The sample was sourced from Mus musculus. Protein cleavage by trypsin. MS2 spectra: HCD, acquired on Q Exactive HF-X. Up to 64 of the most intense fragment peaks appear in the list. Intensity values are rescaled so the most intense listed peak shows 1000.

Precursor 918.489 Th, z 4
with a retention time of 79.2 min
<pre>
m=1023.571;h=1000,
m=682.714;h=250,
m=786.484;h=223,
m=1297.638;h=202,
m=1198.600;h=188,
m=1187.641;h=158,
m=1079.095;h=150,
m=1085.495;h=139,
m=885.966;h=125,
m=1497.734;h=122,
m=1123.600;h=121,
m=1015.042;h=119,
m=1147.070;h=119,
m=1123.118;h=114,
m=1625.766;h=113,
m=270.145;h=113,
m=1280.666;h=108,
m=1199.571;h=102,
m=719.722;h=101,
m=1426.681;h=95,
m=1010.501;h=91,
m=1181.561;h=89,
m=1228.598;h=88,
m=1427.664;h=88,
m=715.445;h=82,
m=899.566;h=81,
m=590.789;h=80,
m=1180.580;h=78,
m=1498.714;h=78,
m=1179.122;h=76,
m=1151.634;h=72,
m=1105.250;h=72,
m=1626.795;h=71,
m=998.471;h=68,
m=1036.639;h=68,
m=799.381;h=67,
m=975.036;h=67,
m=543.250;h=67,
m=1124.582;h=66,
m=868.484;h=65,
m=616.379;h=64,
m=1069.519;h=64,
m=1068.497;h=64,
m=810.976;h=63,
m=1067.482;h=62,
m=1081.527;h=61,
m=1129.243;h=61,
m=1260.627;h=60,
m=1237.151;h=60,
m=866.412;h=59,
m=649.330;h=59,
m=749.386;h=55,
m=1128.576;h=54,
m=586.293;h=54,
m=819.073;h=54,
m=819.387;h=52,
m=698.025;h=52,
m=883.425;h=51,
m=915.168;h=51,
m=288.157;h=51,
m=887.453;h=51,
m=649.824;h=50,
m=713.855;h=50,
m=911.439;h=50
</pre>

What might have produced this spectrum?
SSLATMAHAQSLVEAQPNVDKLVEDHLAVQSLIR [0.99]

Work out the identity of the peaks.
{"b3-H2O": 270.15, "b3": 288.16, "b11++": 543.25, "b12-H2O++": 590.79, "y5": 616.38, "b13++": 649.33, "y18+++": 682.71, "b14++": 713.86, "y6": 715.45, "b15++": 749.39, "y7": 786.48, "b8": 799.38, "y14++": 810.98, "y15++": 868.48, "y8": 899.57, "y17++": 975.04, "b10": 998.47, "y18-NH3++": 1015.04, "y18++": 1023.57, "y9": 1036.64, "b11-H2O": 1067.48, "b11-NH3": 1068.50, "y19-NH3++": 1079.10, "b21-NH3++": 1081.53, "b11": 1085.50, "y20++": 1123.12, "b32+++": 1128.58, "y10": 1151.63, "y21-NH3++": 1179.12, "b12-H2O": 1180.58, "b12-NH3": 1181.56, "y21++": 1187.64, "b12": 1198.60, "y22++": 1237.15, "b24++": 1260.63, "b13": 1297.64, "b14": 1426.68, "b15": 1497.73, "b16": 1625.77, "b31-H2O++": 1626.80}

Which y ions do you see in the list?
y5, y6, y7, y8, y9, y10, y14, y15, y17, y18, y20, y21 and y22.